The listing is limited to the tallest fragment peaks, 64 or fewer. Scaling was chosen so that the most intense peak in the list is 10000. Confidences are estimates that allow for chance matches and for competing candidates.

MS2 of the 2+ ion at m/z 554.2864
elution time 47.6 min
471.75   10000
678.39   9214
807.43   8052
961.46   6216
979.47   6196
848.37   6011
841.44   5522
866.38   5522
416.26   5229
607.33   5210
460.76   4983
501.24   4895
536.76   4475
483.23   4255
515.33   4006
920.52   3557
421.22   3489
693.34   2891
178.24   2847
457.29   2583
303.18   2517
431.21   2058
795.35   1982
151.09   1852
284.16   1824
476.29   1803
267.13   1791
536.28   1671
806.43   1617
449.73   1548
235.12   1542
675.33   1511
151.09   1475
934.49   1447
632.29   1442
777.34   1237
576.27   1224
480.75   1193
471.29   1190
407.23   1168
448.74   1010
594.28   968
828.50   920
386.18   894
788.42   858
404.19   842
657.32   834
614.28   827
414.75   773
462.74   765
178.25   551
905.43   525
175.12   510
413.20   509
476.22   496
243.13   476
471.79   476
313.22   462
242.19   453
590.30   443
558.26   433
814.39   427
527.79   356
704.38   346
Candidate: KLAYMPHTF - 99%
Modifications: none
Chemical formula: C53H78N12O12S
Mass error: -0.0 ppm
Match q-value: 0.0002
Source protein: UDP-N-acetylglucosamine--peptide N-acetylglucosaminyltransferase 110 kDa subunit (OGT, O15294)
Position in protein: 695-703
Precursor neutral mass: 1106.558 Da
Order not fixed by the main ion series: none
Marked peaks:
267.13	y2
404.19	y3
501.24	y4
632.29	y5
795.35	y6
866.38	y7
979.47	y8
242.19	b2
313.22	b3
476.29	b4
607.33	b5
704.38	b6
841.44	b7
421.22	b7²⁺
471.75	b8²⁺
386.18	y3-H2O
483.23	y4-H2O
614.28	y5-H2O
777.34	y6-H2O
848.37	y7-H2O
961.46	y8-H2O
590.30	b5-NH3
462.74	b8-H2O²⁺
235.12	int PH

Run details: Source species: Homo sapiens. The sample: material: CD34-enriched hematopoietic progenitor cells from mobilized blood; clinical group: benign (no hematological malignancy); extract: HLA class I peptides (W6/32 immunoaffinity); method: nano-LC-MS/MS, Orbitrap Fusion Lumos, CID, positive. Data were acquired on peptides that had not been treated with a protease. Fragmentation mode: CID.